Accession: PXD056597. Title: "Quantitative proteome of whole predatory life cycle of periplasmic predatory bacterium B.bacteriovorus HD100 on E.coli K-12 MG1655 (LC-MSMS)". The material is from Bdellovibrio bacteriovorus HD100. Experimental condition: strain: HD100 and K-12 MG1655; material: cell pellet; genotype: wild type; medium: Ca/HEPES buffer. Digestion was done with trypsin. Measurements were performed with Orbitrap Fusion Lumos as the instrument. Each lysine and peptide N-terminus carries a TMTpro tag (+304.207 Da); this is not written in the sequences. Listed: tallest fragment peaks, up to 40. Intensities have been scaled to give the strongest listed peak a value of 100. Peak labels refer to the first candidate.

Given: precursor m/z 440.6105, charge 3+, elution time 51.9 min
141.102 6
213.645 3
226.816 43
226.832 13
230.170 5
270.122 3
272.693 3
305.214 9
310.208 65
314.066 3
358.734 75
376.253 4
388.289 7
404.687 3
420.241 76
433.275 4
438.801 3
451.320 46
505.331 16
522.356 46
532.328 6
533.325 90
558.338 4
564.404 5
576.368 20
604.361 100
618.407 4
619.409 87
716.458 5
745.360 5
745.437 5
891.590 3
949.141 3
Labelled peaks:
mz,ion
604.361,b3
533.325,b2
619.409,y3
420.241,b1
358.734,y4++
310.208,y3++
522.356,y2
451.320,y1
576.368,a3
505.331,a2
305.214,whole tag
716.458,y4
Interpretation: DLAPPAK (0.99)
Modifications: only the fixed ones
Formula: C48[13C]14H104N10[15N]4O16
Calculated monoisotopic mass: 1318.8106 Da
Error: -0.7 ppm
Bond coverage: 6 of 6
Protein: TonB-like protein (Bd0180, Q6MRB1)
Position in protein: 66-72
Organism: Bdellovibrio bacteriovorus
Neutral mass: 1318.810 Da
Order not fixed by the main ion series: none